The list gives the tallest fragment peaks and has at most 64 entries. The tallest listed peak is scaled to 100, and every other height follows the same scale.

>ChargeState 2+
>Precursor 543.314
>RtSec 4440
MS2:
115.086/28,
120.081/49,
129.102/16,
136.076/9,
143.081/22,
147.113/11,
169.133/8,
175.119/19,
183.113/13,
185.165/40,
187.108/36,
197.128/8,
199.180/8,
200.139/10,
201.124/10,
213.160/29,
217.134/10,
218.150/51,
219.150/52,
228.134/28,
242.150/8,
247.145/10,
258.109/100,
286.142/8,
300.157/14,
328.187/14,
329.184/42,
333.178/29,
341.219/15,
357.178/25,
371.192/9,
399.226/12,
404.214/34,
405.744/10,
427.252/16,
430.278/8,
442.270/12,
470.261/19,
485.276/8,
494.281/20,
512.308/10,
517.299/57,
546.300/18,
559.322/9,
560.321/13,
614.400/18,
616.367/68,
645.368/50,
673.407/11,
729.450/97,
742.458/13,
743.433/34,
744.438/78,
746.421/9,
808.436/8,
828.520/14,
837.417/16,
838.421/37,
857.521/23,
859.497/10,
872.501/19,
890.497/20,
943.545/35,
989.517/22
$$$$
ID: AADVLVLADAK 99%
Elemental formula: C48H84N12O16 | Calculated monoisotopic mass: 1084.6128 Da | Explained intensity: 46% | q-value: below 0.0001 | Protein: Orotidine 5'-phosphate decarboxylase (pyrF, P9WIU3) | Residues: 85-95 | Neutral mass: 1084.613 Da
Annotated peaks: b3 at 258.109, y7 at 729.450, y6 at 616.367, y5 at 517.299, y2 at 218.150, a4 at 329.184, y9 at 943.545, y4 at 404.214, y3 at 333.178, a2 at 115.086, b4 at 357.178, b2 at 143.081, b5 at 470.261, y1-18 at 129.102, internal LAD at 300.157, y8 at 828.520, internal DVL at 328.187, internal ADVL at 399.226, y1 at 147.113, y2-17 at 201.124, y2-18 at 200.139, internal LADA at 371.192, internal ADV at 286.142
Probable co-eluting peptide: GAVIVVNLSGR (2+), giving y1 at 175.119, b3 at 228.134, b4 at 341.219, y5 at 546.300, y6 at 645.368, y7 at 744.438, y8 at 857.521

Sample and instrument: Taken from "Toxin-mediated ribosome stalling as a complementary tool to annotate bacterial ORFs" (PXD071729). The sample is from Mycobacterium tuberculosis H37Rv. Cleaved with trypsin. The spectra were recorded on Orbitrap Eclipse.